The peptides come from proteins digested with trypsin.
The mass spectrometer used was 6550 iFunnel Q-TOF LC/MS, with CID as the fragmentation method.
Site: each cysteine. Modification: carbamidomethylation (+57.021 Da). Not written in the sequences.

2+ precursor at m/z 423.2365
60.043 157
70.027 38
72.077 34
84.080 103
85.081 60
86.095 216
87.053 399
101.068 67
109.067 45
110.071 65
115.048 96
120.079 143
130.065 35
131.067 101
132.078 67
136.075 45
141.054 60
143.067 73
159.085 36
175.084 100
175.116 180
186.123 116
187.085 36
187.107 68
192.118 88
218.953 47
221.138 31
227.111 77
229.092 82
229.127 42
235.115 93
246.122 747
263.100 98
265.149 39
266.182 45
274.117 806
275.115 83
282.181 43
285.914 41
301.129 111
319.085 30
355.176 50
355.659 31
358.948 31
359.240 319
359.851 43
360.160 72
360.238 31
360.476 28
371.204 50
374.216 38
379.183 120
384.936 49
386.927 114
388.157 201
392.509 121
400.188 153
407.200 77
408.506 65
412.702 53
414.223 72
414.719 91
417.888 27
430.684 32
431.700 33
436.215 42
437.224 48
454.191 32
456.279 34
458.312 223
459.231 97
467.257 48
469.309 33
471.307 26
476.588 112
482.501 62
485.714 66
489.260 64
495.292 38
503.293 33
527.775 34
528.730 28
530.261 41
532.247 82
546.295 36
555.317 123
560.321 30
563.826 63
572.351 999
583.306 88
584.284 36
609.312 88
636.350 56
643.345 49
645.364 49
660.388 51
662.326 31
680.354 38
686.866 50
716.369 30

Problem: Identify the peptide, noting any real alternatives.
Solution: SWNVLAR (0.90)

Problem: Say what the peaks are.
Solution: 175.116 [y1], 359.240 [y3], 458.312 [y4], 572.351 [y5], 274.117 [b2], 388.157 [b3], 229.127 [y2-NH3], 555.317 [y5-NH3], 371.204 [y6-NH3++], 60.043 [a1], 246.122 [a2], 360.160 [a3], 414.223 [prec-H2O++], 414.719 [prec-NH3++], 301.129 [int(WN)], 86.095 [immonium L/I]

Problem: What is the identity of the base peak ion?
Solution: Peak at m/z 572.351, assigned y5: the last 5 residues (NVLAR), charge 1+.

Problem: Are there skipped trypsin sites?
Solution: Count: 0.